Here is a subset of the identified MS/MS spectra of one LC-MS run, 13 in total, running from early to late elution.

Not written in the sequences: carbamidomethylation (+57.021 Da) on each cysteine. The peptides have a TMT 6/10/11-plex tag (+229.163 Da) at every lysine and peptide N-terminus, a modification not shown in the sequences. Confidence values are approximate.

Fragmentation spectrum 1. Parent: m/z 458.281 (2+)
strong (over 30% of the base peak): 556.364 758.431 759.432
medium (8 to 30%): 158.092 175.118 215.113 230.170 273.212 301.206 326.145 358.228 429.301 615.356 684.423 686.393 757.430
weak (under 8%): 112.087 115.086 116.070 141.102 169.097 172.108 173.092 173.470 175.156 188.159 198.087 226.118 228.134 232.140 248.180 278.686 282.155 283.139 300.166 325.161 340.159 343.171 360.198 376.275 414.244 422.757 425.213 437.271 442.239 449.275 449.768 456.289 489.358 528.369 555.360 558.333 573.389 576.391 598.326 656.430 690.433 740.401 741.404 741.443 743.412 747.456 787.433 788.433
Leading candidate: AGVVQGR (high, 98%)
Calculated monoisotopic mass: 914.5501 Da
Intensity explained: 44%
Fragment assignments: 175.118 is y1; 232.140 is y2; 360.198 is y3; 558.333 is y5; 615.356 is y6; 301.206 is b1; 358.228 is b2; 556.364 is b4; 684.423 is b5; 741.443 is b6; 158.092 is y1-17; 215.113 is y2-17; 343.171 is y3-17; 442.239 is y4-17; 598.326 is y6-17; 273.212 is a1; 429.301 is a3; 528.369 is a4; 656.430 is a5; 449.275 is precursor-18^2; 449.768 is precursor-17^2; 112.087 is immonium R-17; 230.170 is intact tag

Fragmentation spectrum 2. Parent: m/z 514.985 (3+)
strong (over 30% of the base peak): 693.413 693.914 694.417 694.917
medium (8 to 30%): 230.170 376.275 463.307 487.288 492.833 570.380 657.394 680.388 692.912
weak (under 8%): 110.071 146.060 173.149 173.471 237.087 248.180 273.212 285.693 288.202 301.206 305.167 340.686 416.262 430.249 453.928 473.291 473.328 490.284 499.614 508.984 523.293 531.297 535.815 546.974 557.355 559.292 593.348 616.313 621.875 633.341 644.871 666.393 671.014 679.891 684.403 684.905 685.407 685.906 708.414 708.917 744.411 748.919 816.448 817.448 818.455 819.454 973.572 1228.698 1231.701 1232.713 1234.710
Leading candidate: AEEGKPPK (high, 99%)
Calculated monoisotopic mass: 1541.9386 Da
Intensity explained: 22%
Source protein: 60S ribosomal protein L4-like protein (CTHT_0061540, G0SFC3)
Location: 346-353
Fragment assignments: 376.275 is y1; 473.328 is y2; 570.380 is y3; 285.693 is y3^2; 492.833 is y5^2; 557.355 is y6^2; 621.875 is y7^2; 301.206 is b1; 430.249 is b2; 559.292 is b3; 616.313 is b4; 973.572 is b5; 487.288 is b5^2; 535.815 is b6^2; 273.212 is a1; 531.297 is a3; 508.984 is precursor-18^3; 230.170 is intact tag

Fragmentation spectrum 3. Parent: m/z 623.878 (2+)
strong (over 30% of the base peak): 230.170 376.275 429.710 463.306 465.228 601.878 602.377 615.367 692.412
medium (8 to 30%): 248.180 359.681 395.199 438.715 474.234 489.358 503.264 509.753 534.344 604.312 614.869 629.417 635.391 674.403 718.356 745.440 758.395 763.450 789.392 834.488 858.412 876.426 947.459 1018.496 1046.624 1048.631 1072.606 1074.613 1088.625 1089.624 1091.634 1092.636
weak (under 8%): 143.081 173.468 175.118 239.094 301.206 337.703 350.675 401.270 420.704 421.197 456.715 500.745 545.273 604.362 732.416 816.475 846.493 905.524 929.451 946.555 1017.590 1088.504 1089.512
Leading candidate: ATLQNNK (fairly high, 90%)
Calculated monoisotopic mass: 1245.7447 Da
Intensity explained: 17%
Source protein: EDC4-like protein pdc1 beta-propeller domain-containing protein (CTHT_0007720, G0RYS4)
Location: 1120-1126
Fragment assignments: 376.275 is y1; 604.362 is y3; 732.416 is y4; 946.555 is y6; 301.206 is b1; 614.869 is precursor-18^2; 615.367 is precursor-17^2; 230.170 is intact tag

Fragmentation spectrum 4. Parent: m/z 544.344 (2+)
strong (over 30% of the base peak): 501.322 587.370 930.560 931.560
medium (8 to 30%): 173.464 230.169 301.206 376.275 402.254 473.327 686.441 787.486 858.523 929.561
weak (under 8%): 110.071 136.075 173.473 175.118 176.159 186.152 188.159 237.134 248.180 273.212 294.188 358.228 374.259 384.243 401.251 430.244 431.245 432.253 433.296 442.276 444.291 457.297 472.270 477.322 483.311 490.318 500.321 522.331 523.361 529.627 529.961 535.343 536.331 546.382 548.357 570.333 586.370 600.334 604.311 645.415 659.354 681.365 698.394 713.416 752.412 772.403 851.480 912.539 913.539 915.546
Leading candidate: ATVPGGK (high, 99%)
Calculated monoisotopic mass: 1086.6803 Da
Intensity explained: 57%
Source protein: 6-phosphofructo-2-kinase/fructose-2, 6-bisphosphatase-like protein (CTHT_0028610, G0S7S1)
Location: 85-91
Fragment assignments: 376.275 is y1; 433.296 is y2; 490.318 is y3; 587.370 is y4; 294.188 is y4^2; 686.441 is y5; 787.486 is y6; 301.206 is b1; 402.254 is b2; 501.322 is b3; 384.243 is b2-18; 483.311 is b3-18; 273.212 is a1; 374.259 is a2; 473.327 is a3; 535.343 is precursor-18^2; 230.169 is intact tag
Probable co-eluting peptide: SESAPAAAAPATK (3+), giving 477.322 is y2; 548.357 is y3; 604.311 is b4; 645.415 is y4; 772.403 is b6; 858.523 is y7; 929.561 is y8

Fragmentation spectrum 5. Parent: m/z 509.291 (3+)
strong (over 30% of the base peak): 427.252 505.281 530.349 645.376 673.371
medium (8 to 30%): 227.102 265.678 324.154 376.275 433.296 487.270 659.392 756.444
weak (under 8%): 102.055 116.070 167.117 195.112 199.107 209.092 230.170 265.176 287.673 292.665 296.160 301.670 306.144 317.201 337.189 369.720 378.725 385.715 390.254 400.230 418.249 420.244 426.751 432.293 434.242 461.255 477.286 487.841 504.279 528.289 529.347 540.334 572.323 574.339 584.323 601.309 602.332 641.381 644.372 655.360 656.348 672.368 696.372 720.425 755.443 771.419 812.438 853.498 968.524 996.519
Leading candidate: STSPAPPEPGK (high, 99%)
Calculated monoisotopic mass: 1524.8554 Da
Intensity explained: 89%
Source protein: 2-isopropylmalate synthase (CTHT_0012270, G0S142)
Location: 465-475
Fragment assignments: 376.275 is y1; 433.296 is y2; 530.349 is y3; 265.678 is y3^2; 659.392 is y4; 756.444 is y5; 378.725 is y5^2; 853.498 is y6; 427.252 is y6^2; 317.201 is b1; 418.249 is b2; 505.281 is b3; 602.332 is b4; 673.371 is b5; 996.519 is b8; 641.381 is y4-18; 369.720 is y5-18^2; 487.270 is b3-18; 584.323 is b4-18; 655.360 is b5-18; 390.254 is a2; 477.286 is a3; 574.339 is a4; 645.376 is a5; 968.524 is a8; 167.117 is internal-PP-28; 195.112 is internal-PP; 199.107 is internal-PE-28; 209.092 is internal-PE-18; 227.102 is internal-PE; 306.144 is internal-PPE-18; 324.154 is internal-PPE; 102.055 is immonium E; 230.170 is intact tag

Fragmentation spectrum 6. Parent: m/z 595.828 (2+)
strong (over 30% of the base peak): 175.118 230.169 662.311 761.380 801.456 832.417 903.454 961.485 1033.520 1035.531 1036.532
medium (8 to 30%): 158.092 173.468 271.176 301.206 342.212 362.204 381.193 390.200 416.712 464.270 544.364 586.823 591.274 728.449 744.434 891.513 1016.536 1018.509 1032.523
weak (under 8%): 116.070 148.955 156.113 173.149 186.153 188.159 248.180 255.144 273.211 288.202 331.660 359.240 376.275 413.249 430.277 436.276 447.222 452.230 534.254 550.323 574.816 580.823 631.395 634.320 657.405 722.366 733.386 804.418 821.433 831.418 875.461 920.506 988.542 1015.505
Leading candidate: CGSGAVAALR (high, 99%)
Calculated monoisotopic mass: 1189.6440 Da
Intensity explained: 49%
Source protein: Saccharopine dehydrogenase [NAD(+), L-lysine-forming] (CTHT_0060440, G0SF14)
Location: 203-212
Fragment assignments: 175.118 is y1; 288.202 is y2; 359.240 is y3; 430.277 is y4; 657.405 is y7; 744.434 is y8; 801.456 is y9; 390.200 is b1; 447.222 is b2; 534.254 is b3; 591.274 is b4; 662.311 is b5; 761.380 is b6; 832.417 is b7; 903.454 is b8; 1016.536 is b9; 158.092 is y1-17; 271.176 is y2-17; 342.212 is y3-17; 413.249 is y4-17; 362.204 is a1; 634.320 is a5; 733.386 is a6; 804.418 is a7; 875.461 is a8; 988.542 is a9; 586.823 is precursor-18^2; 230.169 is intact tag

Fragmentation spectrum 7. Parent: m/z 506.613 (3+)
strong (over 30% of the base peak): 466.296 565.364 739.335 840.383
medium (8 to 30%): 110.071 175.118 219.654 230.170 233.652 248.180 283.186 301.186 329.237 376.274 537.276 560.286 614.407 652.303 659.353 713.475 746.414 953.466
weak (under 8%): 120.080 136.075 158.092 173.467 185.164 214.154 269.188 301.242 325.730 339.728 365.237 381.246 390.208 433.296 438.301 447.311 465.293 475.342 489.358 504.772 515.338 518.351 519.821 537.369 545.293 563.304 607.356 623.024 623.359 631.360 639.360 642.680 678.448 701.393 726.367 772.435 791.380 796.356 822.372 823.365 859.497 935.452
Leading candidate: VHVITSDFQSR (high, 99%)
Calculated monoisotopic mass: 1516.8201 Da
Intensity explained: 65%
Source protein: Probable vacuolar protein sorting-associated protein 16 homolog (CTHT_0026760, G0S6M7)
Location: 240-250
Fragment assignments: 175.118 is y1; 390.208 is y3; 537.276 is y4; 652.303 is y5; 739.335 is y6; 840.383 is y7; 953.466 is y8; 329.237 is b1; 466.296 is b2; 233.652 is b2^2; 565.364 is b3; 283.186 is b3^2; 678.448 is b4; 339.728 is b4^2; 158.092 is y1-17; 822.372 is y7-18; 935.452 is y8-18; 381.246 is b5-18^2; 301.242 is a1; 438.301 is a2; 537.369 is a3; 110.071 is immonium H; 120.080 is immonium F; 230.170 is intact tag

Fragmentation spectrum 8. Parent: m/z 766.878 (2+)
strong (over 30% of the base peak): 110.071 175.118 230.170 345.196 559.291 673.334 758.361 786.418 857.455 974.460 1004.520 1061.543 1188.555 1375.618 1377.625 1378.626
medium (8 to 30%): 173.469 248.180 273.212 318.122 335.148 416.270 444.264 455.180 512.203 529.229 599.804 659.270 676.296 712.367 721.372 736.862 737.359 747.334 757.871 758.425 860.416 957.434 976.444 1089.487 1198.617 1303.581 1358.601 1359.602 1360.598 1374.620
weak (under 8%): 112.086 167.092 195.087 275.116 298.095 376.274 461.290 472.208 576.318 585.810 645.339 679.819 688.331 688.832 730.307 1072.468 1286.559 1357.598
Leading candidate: DVDNLAFGHCR (high, 99%)
Calculated monoisotopic mass: 1531.7405 Da
Intensity explained: 69%
Source protein: L-type lectin-like domain-containing protein (CTHT_0024750, G0S5M0)
Location: 160-170
Fragment assignments: 175.118 is y1; 335.148 is y2; 472.208 is y3; 529.229 is y4; 676.296 is y5; 747.334 is y6; 860.416 is y7; 974.460 is y8; 1089.487 is y9; 1188.555 is y10; 345.196 is b1; 444.264 is b2; 559.291 is b3; 673.334 is b4; 786.418 is b5; 857.455 is b6; 1004.520 is b7; 1061.543 is b8; 599.804 is b9^2; 679.819 is b10^2; 318.122 is y2-17; 455.180 is y3-17; 512.203 is y4-17; 659.270 is y5-17; 730.307 is y6-17; 957.434 is y8-17; 1072.468 is y9-17; 416.270 is a2; 645.339 is a4; 758.425 is a5; 757.871 is precursor-18^2; 758.361 is precursor-17^2; 167.092 is internal-GH-28; 195.087 is internal-GH; 298.095 is internal-HC; 110.071 is immonium H; 112.086 is immonium R-17; 230.170 is intact tag

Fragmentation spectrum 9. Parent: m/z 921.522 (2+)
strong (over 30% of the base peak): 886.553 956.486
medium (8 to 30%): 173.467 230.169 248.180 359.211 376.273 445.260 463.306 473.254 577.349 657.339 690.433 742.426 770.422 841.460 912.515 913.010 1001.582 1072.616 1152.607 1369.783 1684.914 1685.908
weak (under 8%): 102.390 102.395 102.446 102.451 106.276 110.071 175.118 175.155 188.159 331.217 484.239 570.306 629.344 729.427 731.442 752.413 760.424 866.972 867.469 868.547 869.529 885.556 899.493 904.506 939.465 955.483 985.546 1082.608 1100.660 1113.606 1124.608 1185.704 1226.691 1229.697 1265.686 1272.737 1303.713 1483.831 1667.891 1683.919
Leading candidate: ENPSIADPVLNSK (high, 99%)
Calculated monoisotopic mass: 1841.0300 Da
Intensity explained: 80%
Source protein: Major facilitator superfamily (MFS) profile domain-containing protein (CTHT_0040210, G0S8S9)
Location: 76-88
Fragment assignments: 376.273 is y1; 463.306 is y2; 577.349 is y3; 690.433 is y4; 886.553 is y6; 1001.582 is y7; 1072.616 is y8; 1185.704 is y9; 1272.737 is y10; 1369.783 is y11; 1483.831 is y12; 359.211 is b1; 473.254 is b2; 570.306 is b3; 657.339 is b4; 770.422 is b5; 841.460 is b6; 956.486 is b7; 1152.607 is b9; 1265.686 is b10; 868.547 is y6-18; 869.529 is y6-17; 752.413 is b5-18; 939.465 is b7-17; 331.217 is a1; 445.260 is a2; 629.344 is a4; 742.426 is a5; 1124.608 is a9; 912.515 is precursor-18^2; 913.010 is precursor-17^2; 484.239 is internal-PSIAD; 230.169 is intact tag

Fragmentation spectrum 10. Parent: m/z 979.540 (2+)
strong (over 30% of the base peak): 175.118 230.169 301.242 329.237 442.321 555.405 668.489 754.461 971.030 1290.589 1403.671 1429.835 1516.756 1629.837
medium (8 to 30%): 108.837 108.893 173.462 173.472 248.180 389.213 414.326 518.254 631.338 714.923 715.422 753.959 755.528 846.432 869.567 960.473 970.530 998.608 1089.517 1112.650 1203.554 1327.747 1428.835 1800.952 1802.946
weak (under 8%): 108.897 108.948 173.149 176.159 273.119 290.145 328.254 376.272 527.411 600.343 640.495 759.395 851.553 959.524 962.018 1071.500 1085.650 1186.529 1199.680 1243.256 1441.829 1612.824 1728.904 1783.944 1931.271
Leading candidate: VILLSNENSQIEVDR (high, 99%)
Calculated monoisotopic mass: 1957.0683 Da
Intensity explained: 77%
Source protein: E3 ubiquitin ligase complex SCF subunit (CTHT_0027110, G0S6W5)
Location: 9-23
Fragment assignments: 175.118 is y1; 290.145 is y2; 389.213 is y3; 518.254 is y4; 631.338 is y5; 759.395 is y6; 846.432 is y7; 960.473 is y8; 1089.517 is y9; 1203.554 is y10; 1290.589 is y11; 1403.671 is y12; 1516.756 is y13; 1629.837 is y14; 329.237 is b1; 442.321 is b2; 555.405 is b3; 668.489 is b4; 755.528 is b5; 869.567 is b6; 998.608 is b7; 1112.650 is b8; 1199.680 is b9; 1327.747 is b10; 1783.944 is b14; 273.119 is y2-17; 1071.500 is y9-18; 1186.529 is y10-17; 1612.824 is y14-17; 851.553 is b6-18; 301.242 is a1; 414.326 is a2; 527.411 is a3; 640.495 is a4; 970.530 is precursor-18^2; 971.030 is precursor-17^2; 230.169 is intact tag

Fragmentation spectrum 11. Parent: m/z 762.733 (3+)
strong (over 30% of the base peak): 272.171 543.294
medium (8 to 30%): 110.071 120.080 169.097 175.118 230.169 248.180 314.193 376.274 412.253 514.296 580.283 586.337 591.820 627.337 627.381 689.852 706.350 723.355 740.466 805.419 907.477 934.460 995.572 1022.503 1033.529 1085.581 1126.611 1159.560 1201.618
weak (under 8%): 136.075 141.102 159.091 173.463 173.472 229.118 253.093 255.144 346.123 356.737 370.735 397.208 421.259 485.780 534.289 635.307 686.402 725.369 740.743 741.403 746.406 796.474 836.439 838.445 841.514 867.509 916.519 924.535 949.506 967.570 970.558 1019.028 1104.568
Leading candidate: FHLITEDPAVEVAFTDPR (high, 99%)
Calculated monoisotopic mass: 2285.1895 Da
Intensity explained: 64%
Source protein: DNA-(Apurinic or apyrimidinic site) lyase-like protein (CTHT_0043920, G0S8Y8)
Location: 53-70
Fragment assignments: 175.118 is y1; 272.171 is y2; 635.307 is y5; 706.350 is y6; 805.419 is y7; 934.460 is y8; 1033.529 is y9; 1104.568 is y10; 1201.618 is y11; 514.296 is b2; 627.381 is b3; 314.193 is b3^2; 740.466 is b4; 370.735 is b4^2; 841.514 is b5; 421.259 is b5^2; 970.558 is b6; 485.780 is b6^2; 1085.581 is b7; 543.294 is b7^2; 591.820 is b8^2; 627.337 is b9^2; 255.144 is y2-17; 412.253 is b5-18^2; 534.289 is b7-18^2; 141.102 is internal-PA-28; 169.097 is internal-PA; 229.118 is internal-VE; 346.123 is internal-TED; 397.208 is internal-PAVE; 110.071 is immonium H; 120.080 is immonium F; 230.169 is intact tag

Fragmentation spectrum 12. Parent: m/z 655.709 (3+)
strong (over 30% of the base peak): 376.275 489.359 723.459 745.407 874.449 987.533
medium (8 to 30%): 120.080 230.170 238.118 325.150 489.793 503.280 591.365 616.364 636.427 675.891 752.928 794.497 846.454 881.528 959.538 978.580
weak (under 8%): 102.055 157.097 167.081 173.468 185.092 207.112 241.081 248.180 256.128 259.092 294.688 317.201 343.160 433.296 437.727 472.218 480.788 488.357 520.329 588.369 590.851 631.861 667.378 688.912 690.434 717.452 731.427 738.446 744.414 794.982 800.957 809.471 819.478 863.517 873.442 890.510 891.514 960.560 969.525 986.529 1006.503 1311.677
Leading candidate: SWLEELPSASFLK (high, 99%)
Calculated monoisotopic mass: 1964.1025 Da
Intensity explained: 78%
Source protein: TATA element modulatory factor 1 TATA binding domain-containing protein (CTHT_0008890, G0S064)
Location: 610-622
Fragment assignments: 376.275 is y1; 489.359 is y2; 636.427 is y3; 723.459 is y4; 794.497 is y5; 881.528 is y6; 978.580 is y7; 489.793 is y7^2; 317.201 is b1; 503.280 is b2; 616.364 is b3; 745.407 is b4; 874.449 is b5; 987.533 is b6; 863.517 is y6-18; 480.788 is y7-18^2; 969.525 is b6-18; 1311.677 is b10-18; 588.369 is a3; 846.454 is a5; 959.538 is a6; 157.097 is internal-PS-28; 167.081 is internal-PS-18; 185.092 is internal-PS; 238.118 is internal-PSA-18; 241.081 is internal-EE-18; 256.128 is internal-PSA; 259.092 is internal-EE; 343.160 is internal-PSAS; 102.055 is immonium E; 120.080 is immonium F; 230.170 is intact tag

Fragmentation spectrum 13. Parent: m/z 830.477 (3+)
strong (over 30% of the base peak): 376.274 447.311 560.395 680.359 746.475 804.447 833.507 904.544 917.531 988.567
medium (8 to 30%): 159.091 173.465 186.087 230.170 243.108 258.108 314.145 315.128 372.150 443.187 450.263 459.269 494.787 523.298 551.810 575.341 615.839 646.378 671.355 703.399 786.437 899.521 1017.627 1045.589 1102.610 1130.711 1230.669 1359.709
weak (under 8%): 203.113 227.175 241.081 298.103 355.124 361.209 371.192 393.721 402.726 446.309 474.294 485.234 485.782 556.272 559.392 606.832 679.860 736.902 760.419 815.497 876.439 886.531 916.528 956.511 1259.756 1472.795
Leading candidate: MLTAGTLAGGQELLASWLAK (high, 99%)
Calculated monoisotopic mass: 2488.4129 Da
Intensity explained: 75%
Source protein: Integral membrane protein (CTHT_0071310, G0SFL8)
Location: 137-156
Fragment assignments: 376.274 is y1; 447.311 is y2; 560.395 is y3; 746.475 is y4; 833.507 is y5; 904.544 is y6; 1017.627 is y7; 1130.711 is y8; 1259.756 is y9; 361.209 is b1; 474.294 is b2; 575.341 is b3; 646.378 is b4; 703.399 is b5; 804.447 is b6; 917.531 is b7; 988.567 is b8; 1045.589 is b9; 1102.610 is b10; 1230.669 is b11; 1359.709 is b12; 1472.795 is b13; 815.497 is y5-18; 886.531 is y6-18; 786.437 is b6-18; 899.521 is b7-18; 186.087 is internal-GQ; 227.175 is internal-LL; 243.108 is internal-GGQ; 258.108 is internal-QE; 314.145 is internal-AGGQ; 315.128 is internal-GQE; 371.192 is internal-QEL; 372.150 is internal-GGQE; 159.091 is immonium W; 230.170 is intact tag

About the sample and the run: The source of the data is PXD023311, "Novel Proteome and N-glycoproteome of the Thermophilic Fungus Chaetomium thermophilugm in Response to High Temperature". Organism: Thermochaetoides thermophila. Conditions of this sample: strain: CGMCC 3.17990; material: mycelium; medium: CCM medium; time: 3 days growth; temperature: 30, 50 and 55 °C mixed in one TMT set; fraction: 14. The digest was prepared with trypsin. Data were collected with HCD fragmentation on Q Exactive Plus.